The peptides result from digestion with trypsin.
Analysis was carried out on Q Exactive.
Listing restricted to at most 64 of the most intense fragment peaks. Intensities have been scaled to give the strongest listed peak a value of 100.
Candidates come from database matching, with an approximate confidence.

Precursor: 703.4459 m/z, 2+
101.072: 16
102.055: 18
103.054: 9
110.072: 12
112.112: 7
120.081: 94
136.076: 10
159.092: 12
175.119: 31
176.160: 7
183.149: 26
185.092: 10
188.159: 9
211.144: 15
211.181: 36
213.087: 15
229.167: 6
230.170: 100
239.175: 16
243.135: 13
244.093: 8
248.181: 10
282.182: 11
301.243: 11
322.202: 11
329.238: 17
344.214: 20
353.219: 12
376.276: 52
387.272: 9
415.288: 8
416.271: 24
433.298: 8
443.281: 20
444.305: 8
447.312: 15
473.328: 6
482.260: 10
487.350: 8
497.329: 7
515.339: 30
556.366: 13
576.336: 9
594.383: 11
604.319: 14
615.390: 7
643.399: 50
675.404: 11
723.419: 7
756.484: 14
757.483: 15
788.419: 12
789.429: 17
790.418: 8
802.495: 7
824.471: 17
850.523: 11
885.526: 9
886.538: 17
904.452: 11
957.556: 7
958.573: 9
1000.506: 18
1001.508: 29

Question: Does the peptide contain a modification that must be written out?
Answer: Affirmative: a TMT 6/10/11-plex tag on the N-terminus and a TMT 6/10/11-plex tag on K8.

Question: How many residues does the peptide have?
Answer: Residues: 8.

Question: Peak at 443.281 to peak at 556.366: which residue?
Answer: The residue mass of leucine or isoleucine (L/I) is 113.084, which matches the gap of 113.085.

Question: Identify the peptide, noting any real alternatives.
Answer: {"(+229.16)-NVIFVIDK(+229.16)": "95%"}

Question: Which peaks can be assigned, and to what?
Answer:
- 376.276: y1
- 850.523: y5
- 344.214: b1
- 443.281: b2
- 556.366: b3
- 802.495: b5
- 415.288: a2
- 120.081: imm. F
- 230.170: tag ion

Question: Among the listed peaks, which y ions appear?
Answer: y1 and y5.

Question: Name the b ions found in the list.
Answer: b1, b2, b3 and b5.